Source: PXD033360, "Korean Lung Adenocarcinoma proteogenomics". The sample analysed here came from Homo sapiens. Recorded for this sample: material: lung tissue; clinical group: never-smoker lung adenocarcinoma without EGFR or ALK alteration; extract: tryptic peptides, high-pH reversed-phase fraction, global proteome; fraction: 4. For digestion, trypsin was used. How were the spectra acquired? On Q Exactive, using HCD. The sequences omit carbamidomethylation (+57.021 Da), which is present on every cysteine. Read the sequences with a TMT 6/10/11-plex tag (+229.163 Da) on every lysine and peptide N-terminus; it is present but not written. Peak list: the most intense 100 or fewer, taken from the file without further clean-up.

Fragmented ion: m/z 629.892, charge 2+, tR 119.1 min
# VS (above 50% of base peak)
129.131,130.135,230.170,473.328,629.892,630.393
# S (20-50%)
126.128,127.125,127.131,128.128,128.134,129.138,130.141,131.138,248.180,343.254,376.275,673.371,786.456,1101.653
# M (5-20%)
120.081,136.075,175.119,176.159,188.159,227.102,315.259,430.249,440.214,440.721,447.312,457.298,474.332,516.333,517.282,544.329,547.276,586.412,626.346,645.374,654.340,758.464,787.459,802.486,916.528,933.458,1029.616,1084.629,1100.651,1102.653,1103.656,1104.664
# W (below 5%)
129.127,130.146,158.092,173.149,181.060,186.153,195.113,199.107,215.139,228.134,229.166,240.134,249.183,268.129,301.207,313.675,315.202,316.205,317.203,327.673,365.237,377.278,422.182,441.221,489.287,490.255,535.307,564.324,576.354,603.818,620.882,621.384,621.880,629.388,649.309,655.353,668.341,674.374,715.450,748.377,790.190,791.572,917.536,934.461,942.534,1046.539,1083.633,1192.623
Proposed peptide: LNSELPK
Confidence: confident
Mods: only the fixed ones; Formula: C51[13C]8H101N11[15N]2O16; Intensity explained: 76%; Protein's organism: Homo sapiens; Neutral mass: 1257.769 Da; Order not fixed by the main ion series: none
Ions assigned: 376.275 y1, 473.328 y2, 586.412 y3, 715.450 y4, 802.486 y5, 916.528 y6, 343.254 b1, 457.298 b2, 544.329 b3, 673.371 b4, 786.456 b5, 315.259 a1, 516.333 a3, 645.374 a4, 758.464 a5, 620.882 precursor-H2O++, 629.892 precursor++, 230.170 intact tag, 126.128 reporter ion, 127.125 reporter ion, 127.131 reporter ion, 128.128 reporter ion, 128.134 reporter ion, 129.127 reporter ion, 129.131 reporter ion, 129.138 reporter ion, 130.135 reporter ion, 130.141 reporter ion, 130.146 reporter ion, 131.138 reporter ion, 377.278 y1 isotope, 474.332 y2 isotope, 621.384 precursor-H2O++ isotope, 621.880 precursor-H2O++ 2nd isotope, 630.393 precursor++ isotope, 674.374 b4 isotope, 787.459 b5 isotope, 917.536 y6 isotope